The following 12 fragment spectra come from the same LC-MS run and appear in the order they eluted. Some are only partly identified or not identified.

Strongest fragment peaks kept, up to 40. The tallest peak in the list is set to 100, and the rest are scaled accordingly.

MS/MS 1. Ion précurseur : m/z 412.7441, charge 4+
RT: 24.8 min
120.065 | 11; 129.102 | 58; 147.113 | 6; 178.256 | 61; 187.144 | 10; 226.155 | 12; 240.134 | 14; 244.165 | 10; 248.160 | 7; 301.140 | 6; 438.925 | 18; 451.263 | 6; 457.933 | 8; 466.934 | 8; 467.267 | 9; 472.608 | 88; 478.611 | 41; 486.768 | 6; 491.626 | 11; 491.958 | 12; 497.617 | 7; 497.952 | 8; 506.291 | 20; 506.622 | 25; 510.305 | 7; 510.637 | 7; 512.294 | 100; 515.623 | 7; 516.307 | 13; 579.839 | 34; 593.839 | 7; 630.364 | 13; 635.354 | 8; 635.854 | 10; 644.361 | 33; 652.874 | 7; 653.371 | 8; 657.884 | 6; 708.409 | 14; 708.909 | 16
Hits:
- LTGYRVRVTPKEKT	very likely, 85%
Ions assigned:
m/z 120.065: y1
m/z 187.144: a2
m/z 244.165: a3
m/z 248.160: y2
m/z 478.611: y12^3
m/z 510.305: b13^3
m/z 510.637: b13^3+i
m/z 512.294: y13^3
m/z 708.409: y12-H2O^2
m/z 708.909: y12-H2O^2+i

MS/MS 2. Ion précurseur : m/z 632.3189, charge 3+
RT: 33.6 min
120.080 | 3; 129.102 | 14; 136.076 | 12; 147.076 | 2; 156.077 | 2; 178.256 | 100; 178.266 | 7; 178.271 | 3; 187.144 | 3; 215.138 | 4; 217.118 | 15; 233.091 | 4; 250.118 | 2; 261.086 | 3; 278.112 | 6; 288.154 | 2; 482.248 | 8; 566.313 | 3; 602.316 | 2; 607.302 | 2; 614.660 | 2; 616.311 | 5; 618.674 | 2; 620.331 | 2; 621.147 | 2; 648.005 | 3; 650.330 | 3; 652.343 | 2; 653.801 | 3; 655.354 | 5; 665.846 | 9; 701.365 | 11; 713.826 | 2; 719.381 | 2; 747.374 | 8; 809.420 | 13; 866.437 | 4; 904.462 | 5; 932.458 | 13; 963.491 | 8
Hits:
- YNPQSRSVPPSASHVAPT	very likely, 90%
Ions assigned:
m/z 136.076: imm(Y)
m/z 217.118: y2
m/z 250.118: a2
m/z 261.086: b2-NH3
m/z 278.112: b2
m/z 288.154: y3
m/z 482.248: y10^2
m/z 607.302: b11^2
m/z 655.354: internal PQSRSV
m/z 809.420: y16^2
m/z 866.437: y9
m/z 904.462: a8
m/z 932.458: b8
m/z 963.491: y10

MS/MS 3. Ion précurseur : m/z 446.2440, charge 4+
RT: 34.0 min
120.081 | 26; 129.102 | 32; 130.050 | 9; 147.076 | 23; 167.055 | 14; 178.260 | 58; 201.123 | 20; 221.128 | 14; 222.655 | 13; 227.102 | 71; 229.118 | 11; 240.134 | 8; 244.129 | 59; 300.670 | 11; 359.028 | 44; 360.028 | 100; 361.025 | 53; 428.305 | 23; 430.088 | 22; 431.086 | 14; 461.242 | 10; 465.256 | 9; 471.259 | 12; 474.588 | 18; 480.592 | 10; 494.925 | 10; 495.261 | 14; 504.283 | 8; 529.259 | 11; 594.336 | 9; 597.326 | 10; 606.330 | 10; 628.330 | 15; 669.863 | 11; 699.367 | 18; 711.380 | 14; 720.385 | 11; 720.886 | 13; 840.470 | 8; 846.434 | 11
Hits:
- VEKGDVAFVKHQTVPQ	near certain, 99%
Ions assigned:
m/z 120.081: imm(F)
m/z 130.050: y1-NH3
m/z 147.076: y1
m/z 201.123: a2
m/z 227.102: y2-NH3
m/z 229.118: b2
m/z 244.129: y2
m/z 480.592: b13^3
m/z 529.259: b5
m/z 628.330: b6
m/z 669.863: b12^2
m/z 699.367: b7
m/z 711.380: b13-H2O^2
m/z 720.385: b13^2
m/z 720.886: b13^2+i
m/z 846.434: b8

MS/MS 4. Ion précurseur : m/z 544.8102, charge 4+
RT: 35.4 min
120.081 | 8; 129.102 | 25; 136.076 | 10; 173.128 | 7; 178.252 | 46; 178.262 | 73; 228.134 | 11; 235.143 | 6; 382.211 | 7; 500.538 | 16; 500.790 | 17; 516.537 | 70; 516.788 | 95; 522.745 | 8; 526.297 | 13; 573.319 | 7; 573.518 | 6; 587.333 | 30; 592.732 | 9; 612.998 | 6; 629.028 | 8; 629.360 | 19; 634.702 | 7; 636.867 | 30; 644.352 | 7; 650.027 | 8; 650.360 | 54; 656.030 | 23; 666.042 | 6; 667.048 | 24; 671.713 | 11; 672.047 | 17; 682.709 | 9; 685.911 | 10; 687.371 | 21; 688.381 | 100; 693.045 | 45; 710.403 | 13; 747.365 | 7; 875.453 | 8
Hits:
- IPGTKM[Oxidation]IFVGIKKKEERAD	very likely, 90%
Ions assigned:
m/z 120.081: imm(F)
m/z 516.537: y18^4
m/z 516.788: y18^4+i
m/z 587.333: b11^2
m/z 636.867: y11^2
m/z 644.352: b6
m/z 656.030: y17^3
m/z 688.381: y18^3
m/z 710.403: y12^2
m/z 747.365: y6
m/z 875.453: y7

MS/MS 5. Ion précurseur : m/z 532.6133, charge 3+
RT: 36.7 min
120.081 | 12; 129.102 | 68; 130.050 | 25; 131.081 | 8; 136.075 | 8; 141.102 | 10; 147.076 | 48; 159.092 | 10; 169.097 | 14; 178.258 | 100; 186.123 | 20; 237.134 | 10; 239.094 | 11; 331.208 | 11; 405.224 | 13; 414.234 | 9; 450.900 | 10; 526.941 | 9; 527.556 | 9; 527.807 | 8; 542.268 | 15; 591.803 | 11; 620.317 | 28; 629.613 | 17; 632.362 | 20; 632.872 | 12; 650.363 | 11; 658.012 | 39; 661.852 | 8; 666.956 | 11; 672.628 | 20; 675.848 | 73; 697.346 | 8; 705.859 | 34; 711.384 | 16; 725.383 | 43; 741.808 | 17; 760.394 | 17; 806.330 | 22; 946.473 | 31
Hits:
- GKIDVHWTRAGEVQ	near certain, 99%
Ions assigned:
m/z 130.050: y1-NH3
m/z 141.102: b3-H2O^2
m/z 147.076: y1
m/z 159.092: imm(W)
m/z 169.097: b2-NH3
m/z 186.123: b2
m/z 237.134: internal VH
m/z 414.234: b4
m/z 526.941: parent-NH3^3
m/z 542.268: y9^2
m/z 591.803: y10^2
m/z 650.363: b6
m/z 675.848: b12^2
m/z 697.346: y12-NH3^2
m/z 705.859: y12^2
m/z 725.383: b13^2
m/z 760.394: y7
m/z 946.473: y8

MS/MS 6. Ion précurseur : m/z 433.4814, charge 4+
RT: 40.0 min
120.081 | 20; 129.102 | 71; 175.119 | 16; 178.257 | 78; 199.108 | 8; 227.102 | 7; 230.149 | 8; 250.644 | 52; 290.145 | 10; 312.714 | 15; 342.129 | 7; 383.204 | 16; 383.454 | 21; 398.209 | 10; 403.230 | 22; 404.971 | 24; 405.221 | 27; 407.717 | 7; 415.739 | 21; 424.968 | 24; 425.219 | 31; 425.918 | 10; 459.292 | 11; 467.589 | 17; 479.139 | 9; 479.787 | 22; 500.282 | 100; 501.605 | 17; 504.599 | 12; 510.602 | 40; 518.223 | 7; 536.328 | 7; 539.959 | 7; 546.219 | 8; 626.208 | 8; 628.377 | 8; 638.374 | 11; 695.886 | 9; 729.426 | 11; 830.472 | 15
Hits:
- NPEDGFIKTTKPLDR	near certain, 99%
Ions assigned:
m/z 120.081: imm(F)
m/z 175.119: y1
m/z 199.108: internal PE-CO
m/z 227.102: internal PE
m/z 230.149: internal KT
m/z 250.644: y4^2
m/z 290.145: y2
m/z 342.129: internal PED
m/z 403.230: y3
m/z 404.971: y14^4
m/z 405.221: y14^4+i
m/z 415.739: y7^2
m/z 425.918: y11^3
m/z 459.292: internal KTTK
m/z 479.787: y8^2
m/z 500.282: y4
m/z 536.328: y9^2
m/z 546.219: internal PEDGF
m/z 628.377: y5
m/z 638.374: y11^2
m/z 695.886: y12^2
m/z 729.426: y6
m/z 830.472: y7

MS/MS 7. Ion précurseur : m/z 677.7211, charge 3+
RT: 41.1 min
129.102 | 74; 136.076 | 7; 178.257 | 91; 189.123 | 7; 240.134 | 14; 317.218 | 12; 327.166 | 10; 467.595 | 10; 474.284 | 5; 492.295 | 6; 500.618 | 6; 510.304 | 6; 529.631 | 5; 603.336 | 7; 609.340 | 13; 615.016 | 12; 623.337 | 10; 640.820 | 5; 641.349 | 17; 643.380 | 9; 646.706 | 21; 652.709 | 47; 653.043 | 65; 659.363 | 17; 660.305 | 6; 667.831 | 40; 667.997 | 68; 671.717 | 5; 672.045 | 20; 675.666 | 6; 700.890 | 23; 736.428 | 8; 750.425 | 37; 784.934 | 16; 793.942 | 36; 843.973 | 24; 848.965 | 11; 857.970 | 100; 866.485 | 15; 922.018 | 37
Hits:
- ELRARLLPHANEVSQKIG	very likely, 90%
Ions assigned:
m/z 189.123: y2
m/z 317.218: y3
m/z 609.340: b5-NH3
m/z 671.717: parent-H2O^3
m/z 672.045: parent-NH3^3
m/z 700.890: b12^2
m/z 750.425: b13^2
m/z 784.934: b14-H2O^2
m/z 793.942: b14^2
m/z 848.965: b15-H2O^2
m/z 857.970: b15^2
m/z 922.018: b16^2

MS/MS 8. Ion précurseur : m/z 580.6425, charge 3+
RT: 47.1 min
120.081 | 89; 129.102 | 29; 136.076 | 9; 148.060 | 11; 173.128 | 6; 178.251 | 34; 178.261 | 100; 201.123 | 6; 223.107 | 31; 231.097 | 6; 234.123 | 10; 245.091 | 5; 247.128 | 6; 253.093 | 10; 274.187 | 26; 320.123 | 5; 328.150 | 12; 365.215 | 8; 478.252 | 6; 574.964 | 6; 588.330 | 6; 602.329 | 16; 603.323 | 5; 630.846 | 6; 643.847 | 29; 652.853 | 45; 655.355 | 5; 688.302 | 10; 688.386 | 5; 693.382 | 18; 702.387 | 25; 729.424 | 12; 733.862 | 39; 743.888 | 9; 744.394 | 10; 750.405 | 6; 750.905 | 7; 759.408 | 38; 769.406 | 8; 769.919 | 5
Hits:
- VKKLYHSEAFTVNFG	very likely, 90%
Ions assigned:
m/z 120.081: imm(F)
m/z 136.076: imm(Y)
m/z 173.128: internal TV-CO
m/z 201.123: internal TV
m/z 223.107: y2
m/z 320.123: y3-NH3
m/z 574.964: parent-NH3^3
m/z 602.329: b10^2
m/z 643.847: b11-H2O^2
m/z 652.853: b11^2
m/z 693.382: b12-H2O^2
m/z 702.387: b12^2
m/z 750.405: b13-H2O^2
m/z 750.905: b13-H2O^2+i
m/z 759.408: b13^2

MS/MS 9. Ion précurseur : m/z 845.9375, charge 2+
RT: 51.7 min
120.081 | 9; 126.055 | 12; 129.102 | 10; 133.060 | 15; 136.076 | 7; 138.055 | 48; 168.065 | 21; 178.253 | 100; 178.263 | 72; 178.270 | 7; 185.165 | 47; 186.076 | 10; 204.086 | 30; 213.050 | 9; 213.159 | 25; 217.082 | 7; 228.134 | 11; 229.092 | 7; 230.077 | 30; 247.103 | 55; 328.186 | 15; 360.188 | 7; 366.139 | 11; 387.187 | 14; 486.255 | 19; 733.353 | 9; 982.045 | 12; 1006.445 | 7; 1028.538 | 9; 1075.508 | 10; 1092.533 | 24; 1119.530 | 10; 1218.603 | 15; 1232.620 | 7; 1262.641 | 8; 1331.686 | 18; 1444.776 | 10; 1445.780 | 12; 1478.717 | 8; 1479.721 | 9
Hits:
- IVDTGIGM[Oxidation]TKADLINN	likely, 75%
- LVDTGIGM[Oxidation]TKADLINN	long shot, 25%
These differ only by I and L, which have the same mass.
Ions assigned (top candidate):
m/z 133.060: y1
m/z 185.165: a2
m/z 213.159: b2
m/z 228.134: internal GIG
m/z 229.092: y2-H2O
m/z 230.077: y2-NH3
m/z 247.103: y2
m/z 328.186: b3
m/z 360.188: y3
m/z 387.187: internal DTGI
m/z 486.255: b5
m/z 1028.538: y10-CH4SO
m/z 1075.508: y10-NH3
m/z 1092.533: y10
m/z 1218.603: b12
m/z 1262.641: y12
m/z 1331.686: b13
m/z 1444.776: b14
m/z 1445.780: b14+i
m/z 1478.717: y14
m/z 1479.721: y14+i

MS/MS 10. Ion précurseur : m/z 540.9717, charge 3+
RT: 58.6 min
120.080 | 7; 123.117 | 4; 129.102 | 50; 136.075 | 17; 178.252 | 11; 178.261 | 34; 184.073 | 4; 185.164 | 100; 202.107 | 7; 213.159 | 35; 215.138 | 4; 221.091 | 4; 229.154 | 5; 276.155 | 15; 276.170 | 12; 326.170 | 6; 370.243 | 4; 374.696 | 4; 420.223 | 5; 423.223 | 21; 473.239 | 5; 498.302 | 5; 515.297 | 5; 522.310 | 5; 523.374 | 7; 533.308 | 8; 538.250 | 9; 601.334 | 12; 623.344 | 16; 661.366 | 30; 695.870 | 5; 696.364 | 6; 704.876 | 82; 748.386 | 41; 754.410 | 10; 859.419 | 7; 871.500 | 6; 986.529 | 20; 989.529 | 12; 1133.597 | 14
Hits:
- LVYGAKLQPLDFKE	near certain, 99%
Ions assigned:
m/z 120.080: imm(F)
m/z 136.075: imm(Y)
m/z 185.164: a2
m/z 213.159: b2
m/z 221.091: internal YG
m/z 276.155: y2
m/z 276.170: internal FK
m/z 326.170: y5^2
m/z 370.243: internal KLQ
m/z 374.696: y6^2
m/z 420.223: internal YGAK
m/z 423.223: y3
m/z 473.239: internal PLDF
m/z 538.250: y4
m/z 601.334: internal PLDFK
m/z 623.344: y11^2
m/z 695.870: y12-H2O^2
m/z 696.364: y12-NH3^2
m/z 704.876: y12^2
m/z 748.386: y6
m/z 754.410: y13^2
m/z 859.419: y7-NH3
m/z 989.529: y8

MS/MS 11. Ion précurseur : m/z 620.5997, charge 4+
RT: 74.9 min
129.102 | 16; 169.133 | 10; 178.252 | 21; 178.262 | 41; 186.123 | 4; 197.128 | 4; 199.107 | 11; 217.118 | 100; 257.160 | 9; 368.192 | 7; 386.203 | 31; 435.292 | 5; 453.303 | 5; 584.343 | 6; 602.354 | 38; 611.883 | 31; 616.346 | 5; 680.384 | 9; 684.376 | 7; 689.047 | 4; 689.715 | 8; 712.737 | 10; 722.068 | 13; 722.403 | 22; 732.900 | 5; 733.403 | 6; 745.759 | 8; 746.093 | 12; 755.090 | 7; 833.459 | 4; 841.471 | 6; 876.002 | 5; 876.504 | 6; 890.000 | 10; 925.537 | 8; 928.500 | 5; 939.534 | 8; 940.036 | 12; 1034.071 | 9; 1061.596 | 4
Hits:
- AGKEPGLQIWRVEKFDLVPVPT	very likely, 90%
Ions assigned:
m/z 169.133: internal VP-CO
m/z 186.123: internal GK
m/z 197.128: internal VP
m/z 199.107: y2-H2O
m/z 217.118: y2
m/z 257.160: b3
m/z 368.192: b4-H2O
m/z 386.203: b4
m/z 616.346: parent-NH3^4
m/z 689.715: b18^3
m/z 722.068: b19^3
m/z 722.403: y7-H2O
m/z 732.900: b13^2
m/z 733.403: b13^2+i
m/z 755.090: b20^3
m/z 841.471: y14-NH3^2
m/z 1034.071: b18^2

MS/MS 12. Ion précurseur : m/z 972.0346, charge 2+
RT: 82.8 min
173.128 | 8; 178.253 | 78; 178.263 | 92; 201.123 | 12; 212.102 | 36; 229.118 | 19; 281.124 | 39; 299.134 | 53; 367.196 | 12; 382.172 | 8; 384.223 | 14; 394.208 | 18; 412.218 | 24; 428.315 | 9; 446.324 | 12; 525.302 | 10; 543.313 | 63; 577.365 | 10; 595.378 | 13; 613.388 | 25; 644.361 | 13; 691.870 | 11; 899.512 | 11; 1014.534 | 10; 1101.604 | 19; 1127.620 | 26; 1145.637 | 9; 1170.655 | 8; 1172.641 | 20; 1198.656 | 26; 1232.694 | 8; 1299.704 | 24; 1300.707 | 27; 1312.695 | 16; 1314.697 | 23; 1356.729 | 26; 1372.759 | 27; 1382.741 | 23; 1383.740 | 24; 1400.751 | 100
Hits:
- IDAPSNLRFLATTPNSLL	very likely, 90%
Ions assigned:
m/z 201.123: a2
m/z 229.118: b2
m/z 281.124: internal PSN-H2O
m/z 299.134: internal PSN
m/z 412.218: internal PSNL
m/z 525.302: y5-H2O
m/z 543.313: y5
m/z 644.361: y6
m/z 691.870: b13-H2O^2
m/z 1014.534: b9
m/z 1127.620: b10
m/z 1170.655: a11
m/z 1198.656: b11
m/z 1232.694: y11
m/z 1299.704: b12
m/z 1300.707: b12+i
m/z 1372.759: a13
m/z 1382.741: b13-H2O
m/z 1383.740: b13-H2O+i
m/z 1400.751: b13

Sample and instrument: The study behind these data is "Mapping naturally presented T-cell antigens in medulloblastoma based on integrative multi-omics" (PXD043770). This sample is of Homo sapiens origin. The experiment did not involve protease digestion of the sample. Note that the data were acquired on Orbitrap Fusion Lumos with HCD fragmentation.